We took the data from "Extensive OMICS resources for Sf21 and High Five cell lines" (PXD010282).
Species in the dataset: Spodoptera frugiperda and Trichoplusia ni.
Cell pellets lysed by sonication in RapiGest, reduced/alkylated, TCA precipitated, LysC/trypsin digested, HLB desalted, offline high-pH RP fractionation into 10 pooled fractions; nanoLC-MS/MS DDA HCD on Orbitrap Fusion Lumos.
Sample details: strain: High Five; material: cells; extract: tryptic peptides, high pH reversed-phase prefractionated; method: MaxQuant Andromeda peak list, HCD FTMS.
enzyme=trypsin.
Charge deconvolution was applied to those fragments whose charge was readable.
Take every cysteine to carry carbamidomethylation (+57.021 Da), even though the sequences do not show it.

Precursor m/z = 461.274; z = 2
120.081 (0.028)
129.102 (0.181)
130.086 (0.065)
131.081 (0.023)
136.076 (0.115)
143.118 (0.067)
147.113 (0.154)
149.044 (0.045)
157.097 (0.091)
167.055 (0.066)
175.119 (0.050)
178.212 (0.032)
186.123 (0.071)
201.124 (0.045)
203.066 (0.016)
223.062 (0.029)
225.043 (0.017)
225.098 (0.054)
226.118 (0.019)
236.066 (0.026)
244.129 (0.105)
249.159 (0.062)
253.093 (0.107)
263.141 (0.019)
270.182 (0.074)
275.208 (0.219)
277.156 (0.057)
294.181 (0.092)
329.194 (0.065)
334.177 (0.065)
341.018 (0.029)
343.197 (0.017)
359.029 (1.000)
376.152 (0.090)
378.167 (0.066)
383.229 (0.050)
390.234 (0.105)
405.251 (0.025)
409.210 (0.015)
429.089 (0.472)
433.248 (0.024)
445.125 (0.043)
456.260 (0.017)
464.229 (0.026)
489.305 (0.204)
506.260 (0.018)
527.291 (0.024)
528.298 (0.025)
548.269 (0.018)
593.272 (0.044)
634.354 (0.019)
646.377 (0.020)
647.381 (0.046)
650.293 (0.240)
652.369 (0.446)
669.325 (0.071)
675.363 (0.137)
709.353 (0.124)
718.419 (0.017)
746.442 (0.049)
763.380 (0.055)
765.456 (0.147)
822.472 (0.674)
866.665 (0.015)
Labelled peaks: y1 +K at 147.11, y2 +K at 275.21, y3 +D at 390.23, y4 +V at 489.31, y5 +Y at 652.37, y6 +L at 765.46, y6++ at 383.23, y7 +G at 822.47, b2 +VG at 157.10, b3 +L at 270.18, b4 +Y at 433.25, y1-NH3 at 130.09, y5-H2O at 634.35, a2 at 129.10, a4 at 405.25, int GLY at 334.18, int VDK at 343.20, int YVD at 378.17, int YVDK at 506.26, imm Y at 136.08
Possible sequences:
- VGLYVDKK (0.99)
Chemical formula: C43H72N10O12
Share of listed intensity explained: 43%
Bond coverage: 7 of 7
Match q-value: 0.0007
Order taken from the database: none